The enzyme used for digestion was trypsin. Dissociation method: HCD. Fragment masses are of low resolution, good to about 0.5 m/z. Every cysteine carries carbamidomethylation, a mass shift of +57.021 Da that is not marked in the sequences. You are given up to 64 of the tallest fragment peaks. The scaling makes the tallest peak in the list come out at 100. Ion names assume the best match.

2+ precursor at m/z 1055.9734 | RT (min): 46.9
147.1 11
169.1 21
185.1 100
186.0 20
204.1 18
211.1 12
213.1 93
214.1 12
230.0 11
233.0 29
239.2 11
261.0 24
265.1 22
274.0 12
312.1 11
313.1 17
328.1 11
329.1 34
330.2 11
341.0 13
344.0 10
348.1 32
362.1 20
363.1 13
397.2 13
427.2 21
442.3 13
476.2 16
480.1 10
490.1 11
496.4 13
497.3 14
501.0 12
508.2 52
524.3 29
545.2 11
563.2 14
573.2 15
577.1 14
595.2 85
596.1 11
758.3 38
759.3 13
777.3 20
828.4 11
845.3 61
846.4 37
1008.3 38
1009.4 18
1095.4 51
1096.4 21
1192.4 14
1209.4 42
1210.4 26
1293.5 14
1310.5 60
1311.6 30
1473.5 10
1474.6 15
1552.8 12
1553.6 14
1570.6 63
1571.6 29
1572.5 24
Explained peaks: 147.1 = y1 +K, 261.0 = y2 +N, 348.1 = y3 +S, 508.2 = y4 +C, 595.2 = y5 +S, 758.3 = y6 +Y, 845.3 = y7 +S, 1008.3 = y8 +Y, 1095.4 = y9 +S, 1209.4 = y10 +N, 1310.5 = y11 +T, 1473.5 = y12 +Y, 1570.6 = y13 +P, 213.1 = b2 +VL, 312.1 = b3 +V, 427.2 = b4 +D, 490.1 = y4-H2O, 577.1 = y5-H2O, 1192.4 = y10-NH3, 1293.5 = y11-NH3, 1553.6 = y13-NH3, 524.3 = b5-NH3, 185.1 = a2, 596.1 = y5+i, 759.3 = y6+i, 846.4 = y7+i, 1009.4 = y8+i, 1096.4 = y9+i, 1210.4 = y10+i, 1311.6 = y11+i, 1571.6 = y13+i
Potential peptides:
1) VLVDNPYTNSYSYSCSNK (prob. 0.99)
Modified residues: only the fixed ones | Elemental formula: C91H135N23O33S | Calculated monoisotopic mass: 2109.9313 Da | Mass error: +0.4 ppm | Bond coverage: 16 of 17